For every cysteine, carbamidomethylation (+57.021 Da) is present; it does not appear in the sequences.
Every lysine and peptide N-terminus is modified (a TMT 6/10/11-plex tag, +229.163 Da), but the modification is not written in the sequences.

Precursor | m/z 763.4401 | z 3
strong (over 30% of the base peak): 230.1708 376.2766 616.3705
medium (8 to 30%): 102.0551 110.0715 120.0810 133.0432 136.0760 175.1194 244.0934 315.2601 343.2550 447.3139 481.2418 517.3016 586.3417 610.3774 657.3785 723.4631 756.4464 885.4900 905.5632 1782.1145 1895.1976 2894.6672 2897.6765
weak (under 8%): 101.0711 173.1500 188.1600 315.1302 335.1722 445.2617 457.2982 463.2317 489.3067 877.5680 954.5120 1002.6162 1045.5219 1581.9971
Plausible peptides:
- MGVVPPGTQVEQLLYAK (very likely, 90%)
PTMs: only the fixed ones
Elemental formula: C99[13C]8H176N22[15N]2O28S
Theoretical neutral mass: 2287.3016 Da
Share of listed intensity explained: 53%
Bonds covered: 6 of 16
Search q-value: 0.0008
Protein: Sideroflexin-2 (SFXN2, Q96NB2)
Order not fixed by the main ion series: M1-V3, P5-L13
Labelled peaks:
- y1+, 376.2766
- y2+, 447.3139
- y3+, 610.3774
- y4+, 723.4631
- b3+, 517.3016
- b4+, 616.3705
- a3+, 489.3067
- internal PPGTQ, 481.2418
- immonium Q, 101.0711
- immonium E, 102.0551
- immonium Y, 136.0760
- cleaved tag, 230.1708

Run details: Sample source (organism): Homo sapiens. Sample details: strain: iPSC line with NKX2-1 GFP and SFTPC tdTomato reporters; material: iPSC-derived alveolar epithelial type 2 cells; genotype: doxycycline-inducible KRAS G12D in AAVS1; extract: whole proteome; tmt mix: doxycycline vs vehicle. Proteins were cut into peptides with trypsin. Run on Q Exactive HF-X. Charge deconvolution was applied to those fragments whose charge was readable.